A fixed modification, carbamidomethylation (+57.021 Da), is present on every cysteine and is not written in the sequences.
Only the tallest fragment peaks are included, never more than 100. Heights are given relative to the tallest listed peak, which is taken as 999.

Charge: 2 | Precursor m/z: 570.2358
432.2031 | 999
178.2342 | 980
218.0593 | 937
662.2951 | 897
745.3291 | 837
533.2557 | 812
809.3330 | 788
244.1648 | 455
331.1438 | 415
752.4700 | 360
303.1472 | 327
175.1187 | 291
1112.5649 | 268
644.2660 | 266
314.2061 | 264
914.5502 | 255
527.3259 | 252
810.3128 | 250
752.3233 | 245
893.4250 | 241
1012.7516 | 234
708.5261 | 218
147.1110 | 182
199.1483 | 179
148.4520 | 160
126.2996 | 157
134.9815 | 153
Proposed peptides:
  CGLM[Oxidation]ETPCR (99%)
Precursor error: +0.1 ppm | Bond coverage: 6 of 8 | From protein: Sortilin-related receptor (LOC113495973, A0A7E5VR08) | Location: 1589-1597 | Measured neutral mass: 1138.457 Da | Stretches of unproven order: C1-G2, P7-C8
Explained peaks: 175.1187 -> y1 | 218.0593 -> b2 | 303.1472 -> a3 | 331.1438 -> b3 | 432.2031 -> y3 | 533.2557 -> y4 | 662.2951 -> y5 | 745.3291 -> y6-CH4SO | 809.3330 -> y6

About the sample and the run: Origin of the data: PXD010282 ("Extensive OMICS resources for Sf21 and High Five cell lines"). Species listed for the study: Spodoptera frugiperda and Trichoplusia ni. Conditions of this sample: strain: High Five; material: cells; extract: tryptic peptides, high pH reversed-phase prefractionated; method: MaxQuant Andromeda peak list, HCD FTMS. Proteins were proteolysed with trypsin. Fragments with a clear isotope pattern were recalculated as singly charged ions.